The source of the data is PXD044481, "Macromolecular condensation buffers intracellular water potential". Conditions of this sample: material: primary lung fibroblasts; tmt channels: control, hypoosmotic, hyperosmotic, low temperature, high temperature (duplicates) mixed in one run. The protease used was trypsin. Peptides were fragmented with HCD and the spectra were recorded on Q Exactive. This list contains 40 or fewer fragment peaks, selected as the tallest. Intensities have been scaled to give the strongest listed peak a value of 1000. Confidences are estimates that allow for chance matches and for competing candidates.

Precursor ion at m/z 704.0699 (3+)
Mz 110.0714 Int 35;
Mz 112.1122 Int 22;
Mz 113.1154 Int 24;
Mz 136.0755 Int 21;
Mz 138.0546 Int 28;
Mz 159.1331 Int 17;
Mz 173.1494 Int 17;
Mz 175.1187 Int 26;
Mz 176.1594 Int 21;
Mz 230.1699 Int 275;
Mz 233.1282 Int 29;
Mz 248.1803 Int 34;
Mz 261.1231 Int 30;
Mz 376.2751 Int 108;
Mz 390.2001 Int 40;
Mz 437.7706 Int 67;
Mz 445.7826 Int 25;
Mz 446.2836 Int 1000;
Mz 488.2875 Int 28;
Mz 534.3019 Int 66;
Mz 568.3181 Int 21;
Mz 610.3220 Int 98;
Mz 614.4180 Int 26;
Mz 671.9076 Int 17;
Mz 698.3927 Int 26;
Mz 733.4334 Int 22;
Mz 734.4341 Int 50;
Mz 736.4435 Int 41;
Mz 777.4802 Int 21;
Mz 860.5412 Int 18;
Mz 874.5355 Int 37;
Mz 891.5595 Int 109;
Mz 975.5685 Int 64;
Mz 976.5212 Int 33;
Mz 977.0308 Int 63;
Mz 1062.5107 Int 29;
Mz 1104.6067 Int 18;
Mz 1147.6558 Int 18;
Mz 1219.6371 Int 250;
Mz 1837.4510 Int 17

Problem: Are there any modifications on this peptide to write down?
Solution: Yep: a TMT 6/10/11-plex tag on the N-terminus, carbamidomethylation on C1, a TMT 6/10/11-plex tag on K3 and a TMT 6/10/11-plex tag on K11.

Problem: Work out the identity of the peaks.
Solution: Y immonium = 136.08 | whole tag = 230.17 | int. PY-CO = 233.13 | int. PY = 261.12 | y1 = 376.28 | b1 = 390.20 | y5-NH3²⁺ = 437.77 | y5²⁺ = 446.28 | b4²⁺ = 488.29 | y7²⁺ = 568.32 | b6²⁺ = 610.32 | y3-NH3 = 614.42 | prec-NH3³⁺ = 698.39 | y4-NH3 = 777.48 | b3 = 860.54 | y5-NH3 = 874.54 | y5 = 891.56 | b4 = 975.57 | b5 = 1104.61 | b6 = 1219.64

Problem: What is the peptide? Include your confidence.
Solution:
1. [+229.1629]-C[+57.0215]LK[+229.1629]DEDPYVRK[+229.1629] (firm, 99%)